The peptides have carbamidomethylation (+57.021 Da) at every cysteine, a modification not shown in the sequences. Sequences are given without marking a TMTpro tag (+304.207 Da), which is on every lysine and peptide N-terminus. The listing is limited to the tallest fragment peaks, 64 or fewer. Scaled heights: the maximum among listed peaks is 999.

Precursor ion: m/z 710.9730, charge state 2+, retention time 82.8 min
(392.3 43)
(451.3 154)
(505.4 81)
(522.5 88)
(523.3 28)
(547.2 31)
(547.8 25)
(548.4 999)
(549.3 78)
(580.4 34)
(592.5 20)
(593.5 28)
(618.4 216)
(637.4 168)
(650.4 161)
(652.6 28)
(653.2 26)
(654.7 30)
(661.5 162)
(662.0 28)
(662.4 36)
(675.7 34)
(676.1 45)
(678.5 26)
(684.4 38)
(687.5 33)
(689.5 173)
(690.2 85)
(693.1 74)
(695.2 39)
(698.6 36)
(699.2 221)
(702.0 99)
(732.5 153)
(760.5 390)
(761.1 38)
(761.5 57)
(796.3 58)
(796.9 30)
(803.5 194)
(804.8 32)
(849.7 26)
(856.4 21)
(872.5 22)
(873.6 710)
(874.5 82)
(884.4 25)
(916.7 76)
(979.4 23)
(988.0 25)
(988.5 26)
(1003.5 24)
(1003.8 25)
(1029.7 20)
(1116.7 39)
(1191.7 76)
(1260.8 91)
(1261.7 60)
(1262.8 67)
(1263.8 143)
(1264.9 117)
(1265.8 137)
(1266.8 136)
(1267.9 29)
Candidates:
  SLLAALPK - 0.99
Modifications: only the fixed ones | Chemical formula: C54[13C]14H119N11[15N]4O16 | Theoretical neutral mass: 1419.9310 Da | Intensity explained: 57% | Backbone bonds with an ion: 7 of 7 | Source protein: Putative ABC transporter ATP-binding protein (KY5_7779, A0A291QMP8) | Protein positions: 138-145 | Protein's organism: Streptomyces formicae | Residues the ladder does not order: none
Fragment matches:
548.4: y2
873.6: b6
760.5: b5
618.4: b3
803.5: y5
689.5: b4
661.5: y3
451.3: y1
732.5: y4
702.0: parent-18^2
874.5: b6 isotope
505.4: b2
549.3: y2 isotope
916.7: y6
392.3: b1
1029.7: y7

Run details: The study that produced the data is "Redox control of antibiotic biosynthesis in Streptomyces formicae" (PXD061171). The sample was obtained from Streptomyces formicae. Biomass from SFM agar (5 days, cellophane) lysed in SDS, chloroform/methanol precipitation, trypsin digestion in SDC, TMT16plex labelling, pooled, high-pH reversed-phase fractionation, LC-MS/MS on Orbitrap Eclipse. Recorded for this sample: material: whole-cell biomass; medium: SFM agar; time: 5 days growth. Protein digestion was performed with trypsin. Setup: Orbitrap Eclipse, CID. Fragment m/z values are accurate only to about 0.5.